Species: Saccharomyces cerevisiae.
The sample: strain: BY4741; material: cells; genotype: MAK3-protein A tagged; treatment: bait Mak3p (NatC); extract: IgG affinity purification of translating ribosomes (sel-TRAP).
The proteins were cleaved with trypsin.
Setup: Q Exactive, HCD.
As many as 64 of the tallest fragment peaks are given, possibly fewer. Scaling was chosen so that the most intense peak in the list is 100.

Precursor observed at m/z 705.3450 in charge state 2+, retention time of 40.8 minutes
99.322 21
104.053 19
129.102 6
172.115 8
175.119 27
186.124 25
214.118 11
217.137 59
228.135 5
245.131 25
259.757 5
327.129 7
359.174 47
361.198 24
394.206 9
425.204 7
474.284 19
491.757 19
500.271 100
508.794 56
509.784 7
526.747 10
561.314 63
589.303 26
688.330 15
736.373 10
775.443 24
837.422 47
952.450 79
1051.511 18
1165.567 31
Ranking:
1. MLNVDTFGQASAR	99%
Modifications: none; Mass error: -1.0 ppm; Matched intensity: 52%; Bond coverage: 7 of 12; Source protein: Protein SCD6 (SCD6, P45978); Taxon: Saccharomyces cerevisiae; Residues whose order the peaks leave open: M1-L2, G8-A12
Ions assigned:
99.322 21 unknown
104.053 19 Imm-M
129.102 6 unknown
172.115 8 unknown
175.119 27 y1
186.124 25 int(NV-CO)
214.118 11 int(NV)
217.137 59 a2
228.135 5 int(LN)
245.131 25 b2
259.757 5 unknown
327.129 7 unknown
359.174 47 b3
361.198 24 unknown
394.206 9 unknown
425.204 7 unknown
474.284 19 unknown
491.757 19 unknown
500.271 100 unknown
508.794 56 unknown
509.784 7 unknown
526.747 10 unknown
561.314 63 unknown
589.303 26 y6
688.330 15 unknown
736.373 10 y7
775.443 24 unknown
837.422 47 y8
952.450 79 y9
1051.511 18 y10
1165.567 31 y11